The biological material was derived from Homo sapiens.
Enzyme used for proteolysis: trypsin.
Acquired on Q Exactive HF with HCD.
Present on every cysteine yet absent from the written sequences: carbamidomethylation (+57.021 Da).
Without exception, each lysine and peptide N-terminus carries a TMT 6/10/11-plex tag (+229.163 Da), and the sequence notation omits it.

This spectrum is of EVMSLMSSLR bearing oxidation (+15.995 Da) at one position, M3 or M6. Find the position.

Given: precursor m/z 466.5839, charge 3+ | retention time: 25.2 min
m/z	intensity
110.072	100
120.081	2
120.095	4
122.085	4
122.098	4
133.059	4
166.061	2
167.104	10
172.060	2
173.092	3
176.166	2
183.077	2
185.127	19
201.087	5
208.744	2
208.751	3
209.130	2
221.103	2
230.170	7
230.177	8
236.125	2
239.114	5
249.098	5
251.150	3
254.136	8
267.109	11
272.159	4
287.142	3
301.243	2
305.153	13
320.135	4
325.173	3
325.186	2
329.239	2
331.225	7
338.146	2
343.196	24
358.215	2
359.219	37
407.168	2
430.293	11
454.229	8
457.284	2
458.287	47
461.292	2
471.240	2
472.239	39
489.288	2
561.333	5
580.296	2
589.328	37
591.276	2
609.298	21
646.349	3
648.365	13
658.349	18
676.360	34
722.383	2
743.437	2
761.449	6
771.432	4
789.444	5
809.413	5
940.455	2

Site: M6. Peptide: EVMSLM[+15.9949]SSLR. What is seen for b3 at 589.328, y5 at 609.298 and b4 at 676.360 fits M6 and does not fit M3.

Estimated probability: 0.95
Fragment annotation: b2 at 458.287, b3 at 589.328, b1 at 359.219, b4 at 676.360, y5 at 609.298, b4-H2O at 658.349, y5++ at 305.153, a2 at 430.293, cleaved tag at 230.170, a5 at 761.449, y7 at 809.413, b5 at 789.444, a3 at 561.333, b5-H2O at 771.432, y6 at 722.383, y3-NH3 at 358.215, y8 at 940.455